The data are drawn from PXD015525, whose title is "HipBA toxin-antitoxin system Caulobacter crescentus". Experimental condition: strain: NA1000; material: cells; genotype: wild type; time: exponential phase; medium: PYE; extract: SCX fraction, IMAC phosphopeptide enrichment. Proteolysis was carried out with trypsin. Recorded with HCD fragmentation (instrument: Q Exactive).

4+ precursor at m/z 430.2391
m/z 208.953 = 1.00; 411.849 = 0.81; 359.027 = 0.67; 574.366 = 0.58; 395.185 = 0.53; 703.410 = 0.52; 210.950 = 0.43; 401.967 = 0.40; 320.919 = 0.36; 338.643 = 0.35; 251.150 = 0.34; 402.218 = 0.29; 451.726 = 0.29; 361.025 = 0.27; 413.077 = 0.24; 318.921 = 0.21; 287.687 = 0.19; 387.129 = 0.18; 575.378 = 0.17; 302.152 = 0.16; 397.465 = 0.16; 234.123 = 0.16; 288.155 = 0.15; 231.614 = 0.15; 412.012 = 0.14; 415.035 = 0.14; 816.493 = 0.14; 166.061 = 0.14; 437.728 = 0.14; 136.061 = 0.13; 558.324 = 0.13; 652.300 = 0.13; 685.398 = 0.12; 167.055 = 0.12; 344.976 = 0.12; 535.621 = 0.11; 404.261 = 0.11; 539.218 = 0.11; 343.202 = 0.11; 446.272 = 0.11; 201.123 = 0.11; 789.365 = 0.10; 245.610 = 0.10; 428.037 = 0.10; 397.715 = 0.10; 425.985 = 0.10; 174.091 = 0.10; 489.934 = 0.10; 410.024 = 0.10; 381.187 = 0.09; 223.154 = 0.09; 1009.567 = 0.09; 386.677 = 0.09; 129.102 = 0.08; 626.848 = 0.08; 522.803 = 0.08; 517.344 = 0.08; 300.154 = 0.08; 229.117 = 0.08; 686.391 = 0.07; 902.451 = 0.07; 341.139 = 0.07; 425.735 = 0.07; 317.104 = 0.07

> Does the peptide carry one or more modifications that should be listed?
No reportable modification.

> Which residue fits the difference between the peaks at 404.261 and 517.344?
For a gap of 113.083, the match is leucine or isoleucine (L/I), with residue mass 113.084.

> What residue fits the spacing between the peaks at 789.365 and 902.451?
The spacing comes out at 113.086. That corresponds to leucine or isoleucine (L/I), residue mass 113.084.

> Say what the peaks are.
| m/z | ion |
|---|---|
| 129.10 | y1-H2O |
| 223.15 | a2 |
| 251.15 | b2 |
| 287.69 | y5++ |
| 300.15 | int ADL |
| 302.15 | b5++ |
| 343.20 | y6-H2O++ |
| 395.19 | b7++ |
| 401.97 | y14++++ |
| 402.22 | y14++++ 13C |
| 404.26 | y3 |
| 425.74 | p-H2O++++ |
| 425.99 | p-NH3++++ |
| 451.73 | b8++ |
| 489.93 | y13+++ |
| 517.34 | y4 |
| 522.80 | y9++ |
| 535.62 | y14+++ |
| 558.32 | y10++ |
| 574.37 | y5 |
| 626.85 | y11++ |
| 685.40 | y6-H2O |
| 703.41 | y6 |
| 789.37 | b7 |
| 816.49 | y7 |
| 902.45 | b8 |

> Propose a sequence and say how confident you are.
LHSQHADLLEGIRTK (0.99)